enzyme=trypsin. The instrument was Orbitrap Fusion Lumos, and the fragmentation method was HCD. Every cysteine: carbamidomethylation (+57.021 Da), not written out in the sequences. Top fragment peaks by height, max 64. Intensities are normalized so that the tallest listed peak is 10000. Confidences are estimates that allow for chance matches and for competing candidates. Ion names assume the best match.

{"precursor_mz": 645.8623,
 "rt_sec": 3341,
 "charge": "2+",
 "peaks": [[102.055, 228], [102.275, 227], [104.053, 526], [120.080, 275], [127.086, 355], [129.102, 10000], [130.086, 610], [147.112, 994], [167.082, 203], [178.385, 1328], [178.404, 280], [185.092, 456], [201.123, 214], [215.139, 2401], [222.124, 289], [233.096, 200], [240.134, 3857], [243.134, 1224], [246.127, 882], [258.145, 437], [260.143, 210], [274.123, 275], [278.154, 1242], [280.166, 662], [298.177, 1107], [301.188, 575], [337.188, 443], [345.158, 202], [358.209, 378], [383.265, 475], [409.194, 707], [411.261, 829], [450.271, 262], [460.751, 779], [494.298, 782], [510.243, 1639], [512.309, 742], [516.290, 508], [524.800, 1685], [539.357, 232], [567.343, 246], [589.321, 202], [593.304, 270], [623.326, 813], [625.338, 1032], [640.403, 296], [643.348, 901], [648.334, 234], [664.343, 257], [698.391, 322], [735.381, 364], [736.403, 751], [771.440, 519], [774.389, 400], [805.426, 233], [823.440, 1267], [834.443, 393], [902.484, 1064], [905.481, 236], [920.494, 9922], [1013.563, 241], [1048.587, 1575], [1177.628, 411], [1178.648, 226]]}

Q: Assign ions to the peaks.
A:
y1 +K	147.112
y2 +M	278.154
y3 +M	409.194
y4 +T	510.243
y5 +L	623.326
y6 +L	736.403
y7 +S	823.440
y8 +P	920.494
y8²⁺	460.751
y9 +K	1048.587
y9²⁺	524.800
y10 +E	1177.628
y10²⁺	589.321
b2 +IE	243.134
b9	1013.563
y1-H2O	129.102
y1-NH3	130.086
y2-H2O	260.143
y7-H2O	805.426
y8-H2O	902.484
y9-NH3²⁺	516.290
b4-H2O	450.271
a2	215.139
PS-H2O internal	167.082
PS internal	185.092
SL internal	201.123
TM internal	233.096
EK-H2O internal	240.134
EK internal	258.145
PSL-H2O internal	280.166
PSL internal	298.177
PSLL internal	411.261
PSLLT internal	512.309
PSLLTM internal	643.348
imm. E	102.055
imm. M	104.053

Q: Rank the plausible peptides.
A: IEKPSLLTMMK - confident

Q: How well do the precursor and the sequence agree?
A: Computed m/z 645.8616, giving +1.0 ppm error.

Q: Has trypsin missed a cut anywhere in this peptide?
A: None were missed.

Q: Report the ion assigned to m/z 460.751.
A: Ion: y8²⁺. m/z: 460.751. Corresponds to the last 8 residues (PSLLTMMK), charge 2+.